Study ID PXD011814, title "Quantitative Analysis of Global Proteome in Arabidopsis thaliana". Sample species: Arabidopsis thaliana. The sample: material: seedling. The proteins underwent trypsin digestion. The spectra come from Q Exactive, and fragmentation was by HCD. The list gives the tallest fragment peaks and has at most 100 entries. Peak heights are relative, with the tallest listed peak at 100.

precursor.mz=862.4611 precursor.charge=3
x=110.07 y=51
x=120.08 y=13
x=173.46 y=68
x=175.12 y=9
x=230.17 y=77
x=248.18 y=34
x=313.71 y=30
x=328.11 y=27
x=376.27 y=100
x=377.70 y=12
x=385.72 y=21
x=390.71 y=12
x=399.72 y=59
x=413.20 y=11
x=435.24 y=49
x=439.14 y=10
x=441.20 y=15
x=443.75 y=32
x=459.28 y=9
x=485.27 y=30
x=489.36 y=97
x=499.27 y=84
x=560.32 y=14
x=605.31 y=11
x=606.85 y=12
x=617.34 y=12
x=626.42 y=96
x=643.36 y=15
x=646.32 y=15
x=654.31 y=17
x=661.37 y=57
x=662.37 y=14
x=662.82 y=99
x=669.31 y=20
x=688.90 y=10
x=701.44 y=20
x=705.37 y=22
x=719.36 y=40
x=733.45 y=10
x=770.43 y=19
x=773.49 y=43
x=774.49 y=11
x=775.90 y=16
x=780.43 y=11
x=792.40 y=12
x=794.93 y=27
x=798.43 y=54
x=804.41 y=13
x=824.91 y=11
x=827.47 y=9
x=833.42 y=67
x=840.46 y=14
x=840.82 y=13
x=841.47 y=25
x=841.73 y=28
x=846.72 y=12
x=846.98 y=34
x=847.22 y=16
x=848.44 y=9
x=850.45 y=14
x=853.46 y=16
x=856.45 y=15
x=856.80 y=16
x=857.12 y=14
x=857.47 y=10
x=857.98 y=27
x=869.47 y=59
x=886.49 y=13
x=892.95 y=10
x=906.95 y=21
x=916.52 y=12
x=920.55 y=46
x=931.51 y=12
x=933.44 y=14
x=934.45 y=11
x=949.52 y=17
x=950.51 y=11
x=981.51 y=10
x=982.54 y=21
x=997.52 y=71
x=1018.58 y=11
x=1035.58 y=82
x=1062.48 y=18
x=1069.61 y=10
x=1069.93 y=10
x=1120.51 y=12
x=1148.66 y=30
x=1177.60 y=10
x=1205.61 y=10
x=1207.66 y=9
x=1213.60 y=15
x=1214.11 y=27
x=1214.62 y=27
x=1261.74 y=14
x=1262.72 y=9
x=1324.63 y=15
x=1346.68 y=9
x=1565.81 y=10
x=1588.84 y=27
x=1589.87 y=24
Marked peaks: [(376.27, "y1 +K[TMT6plex]"), (489.36, "y2 +L"), (626.42, "y3 +H"), (313.71, "y3^2+"), (920.55, "y5 +FF"), (1035.58, "y6 +D"), (1148.66, "y7 +I"), (1261.74, "y8 +L"), (688.90, "y9^2+ +D"), (794.93, "y11^2+ +PD"), (459.28, "b2 +[TMT6plex]-TQ"), (560.32, "b3 +T"), (661.37, "b4 +T"), (798.43, "b5 +H"), (399.72, "b5^2+"), (869.47, "b6 +A"), (435.24, "b6^2+"), (997.52, "b7 +Q"), (499.27, "b7^2+"), (605.31, "b9^2+ +PD"), (1324.63, "b10 +D"), (662.82, "b10^2+"), (719.36, "b11^2+ +L"), (775.90, "b12^2+ +I"), (833.42, "b13^2+ +D"), (906.95, "b14^2+ +F"), (850.45, "y12-NH3^2+"), (643.36, "b4-H2O"), (390.71, "b5-H2O^2+"), (654.31, "b10-NH3^2+"), (824.91, "b13-NH3^2+"), (770.43, "a5"), (841.47, "a6"), (856.80, "precursor-NH3^3+"), (328.11, "internal PDD"), (441.20, "internal PDDL"), (669.31, "internal PDDLID"), (110.07, "Imm-H"), (120.08, "Imm-F"), (230.17, "whole tag")]
Putative peptide: [TMT6plex]-TQTTHAQPDDLIDFFHLK[TMT6plex] (confidence 99%)
Share of listed intensity explained: 61%; Bond coverage: 15 of 17; Neutral mass: 2584.361 Da; Order taken from the database: T1-Q2, P8-D9